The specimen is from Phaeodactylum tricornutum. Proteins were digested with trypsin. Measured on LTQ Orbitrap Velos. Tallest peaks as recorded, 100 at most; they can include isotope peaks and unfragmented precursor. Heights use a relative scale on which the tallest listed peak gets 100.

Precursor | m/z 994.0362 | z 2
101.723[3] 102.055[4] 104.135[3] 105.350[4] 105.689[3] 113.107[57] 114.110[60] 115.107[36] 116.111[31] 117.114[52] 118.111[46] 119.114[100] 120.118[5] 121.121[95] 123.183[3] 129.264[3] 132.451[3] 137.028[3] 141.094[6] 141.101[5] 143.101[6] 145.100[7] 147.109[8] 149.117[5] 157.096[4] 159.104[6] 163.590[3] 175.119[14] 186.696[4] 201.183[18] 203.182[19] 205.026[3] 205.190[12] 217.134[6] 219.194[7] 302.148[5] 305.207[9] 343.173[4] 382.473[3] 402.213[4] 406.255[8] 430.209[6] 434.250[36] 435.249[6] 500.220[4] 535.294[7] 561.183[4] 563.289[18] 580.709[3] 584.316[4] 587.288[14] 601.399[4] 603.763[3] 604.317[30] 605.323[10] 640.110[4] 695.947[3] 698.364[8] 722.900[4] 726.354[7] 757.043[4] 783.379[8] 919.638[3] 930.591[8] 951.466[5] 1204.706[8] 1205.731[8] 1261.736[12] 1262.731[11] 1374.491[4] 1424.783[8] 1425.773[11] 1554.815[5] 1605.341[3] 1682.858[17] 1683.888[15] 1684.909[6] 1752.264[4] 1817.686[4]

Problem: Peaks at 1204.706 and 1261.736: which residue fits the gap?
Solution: The separation is 57.030, consistent with glycine (G) at residue mass 57.021.

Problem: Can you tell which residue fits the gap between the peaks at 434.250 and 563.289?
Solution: The two peaks differ by 129.039; this matches glutamate (E), residue mass 129.043.

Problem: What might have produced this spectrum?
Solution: [iTRAQ8plex]-EEYGPAK[iTRAQ8plex]PFGGAR (prob. 0.99)

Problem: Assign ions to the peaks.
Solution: {"119.11": "reporter ion", "121.12": "reporter ion", "114.11": "reporter ion", "113.11": "reporter ion", "117.11": "reporter ion", "118.11": "reporter ion", "434.25": "b1", "115.11": "reporter ion", "116.11": "reporter ion", "604.32": "y6", "563.29": "b2", "175.12": "y1", "587.29": "y6-NH3", "1261.74": "y10", "1262.73": "y10 isotope", "605.32": "y6 isotope", "1424.78": "y11", "406.26": "a1", "698.36": "a3", "783.38": "b4", "1204.71": "y9", "726.35": "b3", "535.29": "a2", "435.25": "b1 isotope", "430.21": "internal PFGGA", "951.47": "b6", "120.12": "reporter ion", "302.15": "internal PFG", "102.06": "Imm-E", "343.17": "y4-NH3"}

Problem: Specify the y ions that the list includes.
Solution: y1, y6, y9, y10 and y11.